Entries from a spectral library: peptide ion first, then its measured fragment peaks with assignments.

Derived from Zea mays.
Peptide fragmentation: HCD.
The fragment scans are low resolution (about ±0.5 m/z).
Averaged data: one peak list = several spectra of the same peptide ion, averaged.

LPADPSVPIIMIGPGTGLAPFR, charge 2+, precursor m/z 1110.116
167.13:4
169.21:2
183.21:7 (a(2))
185.18:4
211.22:9 (b(2))
212.24:2
266.25:11
282.23:6 (b(3))
284.24:40
285.21:5
324.34:5
369.38:5 (a(4))
379.34:5 (b(4)-H2O)
381.29:6
397.34:33 (b(4))
398.29:6 (b(4) 13C)
419.33:5 (y(3))
450.33:4
451.37:6
452.33:2
455.40:5
468.30:3
490.43:3 (y(4))
494.40:4 (b(5))
512.42:2
539.39:3
549.38:7
563.42:5 (b(6)-H2O)
567.40:11
568.46:6
581.43:5 (b(6))
607.48:3
634.50:4
652.47:11 (a(7))
653.46:3
660.52:2 (y(6))
662.44:9 (b(7)-H2O)
663.46:3
680.48:17 (b(7))
681.47:6 (b(7) 13C)
770.72:2 (y(15)++)
915.61:10 (y(9))
916.59:4 (y(9) 13C)
972.63:27 (y(10))
973.62:13 (y(10) 13C)
974.61:2
1085.71:11 (y(11))
1086.73:6 (y(11) 13C)
1216.74:16 (y(12))
1217.74:12 (y(12) 13C)
1218.74:3
1329.86:11 (y(13))
1330.83:7 (y(13) 13C)
1442.92:3 (y(14))
1540.05:100 (y(15))
1540.95:90 (y(15) 13C)
1542.02:27
1639.06:3 (y(16))
1640.02:3 (y(16) 13C)
1726.14:2 (y(17))
1727.12:3 (y(17) 13C)
1823.08:11 (y(18))
1824.05:12 (y(18) 13C)
1825.04:5
Confidence in the match: near certain